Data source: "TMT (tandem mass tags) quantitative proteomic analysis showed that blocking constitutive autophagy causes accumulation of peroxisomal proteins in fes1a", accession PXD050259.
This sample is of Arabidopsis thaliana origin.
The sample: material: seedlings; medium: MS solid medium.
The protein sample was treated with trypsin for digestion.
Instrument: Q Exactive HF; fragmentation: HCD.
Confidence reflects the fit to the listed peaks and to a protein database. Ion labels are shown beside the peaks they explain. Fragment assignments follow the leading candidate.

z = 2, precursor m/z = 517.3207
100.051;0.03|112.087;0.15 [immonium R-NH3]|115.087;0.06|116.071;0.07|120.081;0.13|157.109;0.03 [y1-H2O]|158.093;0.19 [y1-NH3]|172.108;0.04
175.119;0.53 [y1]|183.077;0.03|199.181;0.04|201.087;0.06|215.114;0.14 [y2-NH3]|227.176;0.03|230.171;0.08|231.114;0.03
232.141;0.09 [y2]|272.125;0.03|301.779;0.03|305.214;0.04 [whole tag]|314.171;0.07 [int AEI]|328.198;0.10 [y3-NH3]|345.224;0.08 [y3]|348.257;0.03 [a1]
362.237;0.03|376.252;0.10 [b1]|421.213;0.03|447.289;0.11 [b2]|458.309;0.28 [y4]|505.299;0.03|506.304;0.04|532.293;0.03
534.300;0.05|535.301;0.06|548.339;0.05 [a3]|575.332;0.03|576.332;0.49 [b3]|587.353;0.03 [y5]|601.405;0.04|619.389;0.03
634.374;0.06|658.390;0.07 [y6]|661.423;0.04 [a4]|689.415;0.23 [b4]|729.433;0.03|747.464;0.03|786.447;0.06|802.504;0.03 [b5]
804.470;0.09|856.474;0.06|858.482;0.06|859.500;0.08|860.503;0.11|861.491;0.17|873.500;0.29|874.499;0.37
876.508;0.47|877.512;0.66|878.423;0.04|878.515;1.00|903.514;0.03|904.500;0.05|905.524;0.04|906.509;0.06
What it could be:
1. [+304.2071]-AAEILGR | 0.98
Modified residues: a TMTpro tag on the N-terminus | Error: +1.6 ppm | Share of listed intensity explained: 38% | Backbone bonds with an ion: 6 of 6 | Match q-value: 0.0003 | Neutral mass: 1032.627 Da